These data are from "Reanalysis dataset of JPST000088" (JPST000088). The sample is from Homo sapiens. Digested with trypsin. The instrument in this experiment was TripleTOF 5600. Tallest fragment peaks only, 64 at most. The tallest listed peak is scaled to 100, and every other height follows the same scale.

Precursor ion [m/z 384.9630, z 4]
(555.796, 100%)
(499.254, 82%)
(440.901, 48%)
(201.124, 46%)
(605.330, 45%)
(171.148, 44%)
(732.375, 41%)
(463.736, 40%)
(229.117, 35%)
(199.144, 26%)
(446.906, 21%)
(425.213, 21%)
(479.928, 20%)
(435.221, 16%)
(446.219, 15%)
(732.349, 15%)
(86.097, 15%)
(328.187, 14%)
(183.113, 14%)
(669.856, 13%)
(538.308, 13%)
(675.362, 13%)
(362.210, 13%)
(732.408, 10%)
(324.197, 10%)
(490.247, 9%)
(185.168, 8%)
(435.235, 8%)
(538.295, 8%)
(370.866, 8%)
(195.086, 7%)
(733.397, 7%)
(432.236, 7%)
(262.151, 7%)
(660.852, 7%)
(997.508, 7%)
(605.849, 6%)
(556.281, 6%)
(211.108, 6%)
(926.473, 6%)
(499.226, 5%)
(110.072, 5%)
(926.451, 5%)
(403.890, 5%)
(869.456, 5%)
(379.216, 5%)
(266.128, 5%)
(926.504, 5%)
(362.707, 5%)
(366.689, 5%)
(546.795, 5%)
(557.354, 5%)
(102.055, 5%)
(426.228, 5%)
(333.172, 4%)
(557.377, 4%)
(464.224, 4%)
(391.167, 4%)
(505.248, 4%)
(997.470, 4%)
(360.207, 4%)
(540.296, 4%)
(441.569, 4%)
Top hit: VVEVLAGHGHLYSR (prob. 0.99)
Modifications: none; Molecular formula: C69H109N21O19; Error: +1.3 ppm; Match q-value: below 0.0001; Organism: Homo sapiens
Assignments:
y10++	555.80
y9++	499.25
int. VE-CO	201.12
y11++	605.33
a2	171.15
y6	732.38
y8++	463.74
int. VE	229.12
b2	199.14
y12+++	446.91
y3	425.21
y13+++	479.93
y7++	435.22
Imm-L/I	86.10
b3	328.19
y12++	669.86
y5	675.36
y9-H2O++	490.25
y4	538.30
y10+++	370.87
int. GH	195.09
y2	262.15
y12-H2O++	660.85
y9	997.51
int. VE-H2O	211.11
Imm-H	110.07
y8	926.45
y11+++	403.89
int. AGH	266.13
y6++	366.69
y10-H2O++	546.80
Imm-E	102.06
y9+++	333.17